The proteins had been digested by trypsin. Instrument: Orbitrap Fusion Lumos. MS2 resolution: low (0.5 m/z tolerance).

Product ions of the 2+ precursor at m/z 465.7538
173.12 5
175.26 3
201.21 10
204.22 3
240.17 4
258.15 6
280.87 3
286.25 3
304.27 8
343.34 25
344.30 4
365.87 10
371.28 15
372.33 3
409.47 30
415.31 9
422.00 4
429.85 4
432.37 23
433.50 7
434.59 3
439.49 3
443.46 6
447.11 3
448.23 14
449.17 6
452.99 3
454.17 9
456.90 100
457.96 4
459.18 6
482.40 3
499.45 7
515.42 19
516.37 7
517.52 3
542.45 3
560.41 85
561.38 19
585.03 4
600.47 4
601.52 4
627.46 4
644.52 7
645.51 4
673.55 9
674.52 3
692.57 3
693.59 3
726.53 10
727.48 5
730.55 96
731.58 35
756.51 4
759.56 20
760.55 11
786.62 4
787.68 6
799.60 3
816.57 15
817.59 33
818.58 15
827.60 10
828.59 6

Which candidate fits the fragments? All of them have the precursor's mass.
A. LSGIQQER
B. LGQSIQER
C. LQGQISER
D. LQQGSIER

Which one? A, LSGIQQER.

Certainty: 99%
What each peak is: 175.26 -> y1 | 201.21 -> b2 | 240.17 -> b3-H2O | 286.25 -> y2-H2O | 304.27 -> y2 | 343.34 -> a4 | 365.87 -> y6 2+ | 371.28 -> b4 | 372.33 -> b4 iso1 | 409.47 -> y7 2+ | 415.31 -> y3-NH3 | 432.37 -> y3 | 433.50 -> y3 iso1 | 456.90 -> prec-H2O 2+ | 482.40 -> b5-NH3 | 499.45 -> b5 | 542.45 -> y4-H2O | 560.41 -> y4 | 561.38 -> y4 iso1 | 627.46 -> b6 | 673.55 -> y5 | 674.52 -> y5 iso1 | 730.55 -> y6 | 731.58 -> y6 iso1 | 756.51 -> b7 | 799.60 -> y7-H2O | 817.59 -> y7 | 818.58 -> y7 iso1